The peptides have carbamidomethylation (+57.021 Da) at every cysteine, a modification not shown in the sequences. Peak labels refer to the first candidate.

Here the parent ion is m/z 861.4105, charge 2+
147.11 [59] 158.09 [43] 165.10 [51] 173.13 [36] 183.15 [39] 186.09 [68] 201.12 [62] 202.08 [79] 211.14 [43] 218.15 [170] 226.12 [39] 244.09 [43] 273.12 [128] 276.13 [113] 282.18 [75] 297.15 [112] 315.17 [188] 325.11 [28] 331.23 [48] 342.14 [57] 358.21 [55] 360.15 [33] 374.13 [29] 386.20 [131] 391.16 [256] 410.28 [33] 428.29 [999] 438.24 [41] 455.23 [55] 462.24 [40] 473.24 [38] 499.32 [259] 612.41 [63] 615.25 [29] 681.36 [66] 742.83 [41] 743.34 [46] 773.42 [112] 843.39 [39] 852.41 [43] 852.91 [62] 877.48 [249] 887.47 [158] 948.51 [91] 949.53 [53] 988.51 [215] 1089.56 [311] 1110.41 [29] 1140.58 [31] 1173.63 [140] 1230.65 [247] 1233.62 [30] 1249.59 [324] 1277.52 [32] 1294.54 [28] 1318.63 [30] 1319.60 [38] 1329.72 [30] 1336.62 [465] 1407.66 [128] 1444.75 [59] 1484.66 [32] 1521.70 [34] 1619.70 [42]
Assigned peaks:
428.29	y4
1336.62	y12
1249.59	y11
1089.56	y10
499.32	y5
988.51	y9
315.17	b3
218.15	y2
887.47	y8
386.20	b4
273.12	internal SNA
1407.66	y13
297.15	b3-H2O
202.08	internal SN
282.18	internal LAP
186.09	internal NA
612.41	y6
852.91	precursor-NH3++
201.12	b2
147.11	y1
358.21	a4
455.23	b5-H2O
331.23	y3
211.14	internal PL
158.09	internal NA-CO
852.41	precursor-H2O++
183.15	internal PL-CO
1319.60	y12-NH3
173.13	a2
1521.70	y14
360.15	internal SNAS
410.28	y4-H2O
1277.52	b12-NH3
1110.41	b10
1294.54	b12
Peptide: ISNASCTTN[Deamidated]CLAPLAK
Probability: 0.99
Mods: deamidation on N9 | Formula: C70H120N20O26S2 | Calculated monoisotopic mass: 1720.8124 Da | Matched intensity: 69% | Bond coverage: 13 of 15 | From protein: Glyceraldehyde-3-phosphate dehydrogenase (GAPDH, P04406) | Protein positions: 147-162 | Species: Homo sapiens | Measured neutral mass: 1720.806 Da

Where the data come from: Derived from Homo sapiens. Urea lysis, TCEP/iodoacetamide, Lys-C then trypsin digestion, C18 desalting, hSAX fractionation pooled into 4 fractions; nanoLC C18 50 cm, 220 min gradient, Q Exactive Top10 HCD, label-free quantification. The sample: strain: NB4; material: cells; medium: RPMI-1640; method: label-free nanoLC-MS/MS, Q Exactive, Top10 HCD. Dissociation method: HCD.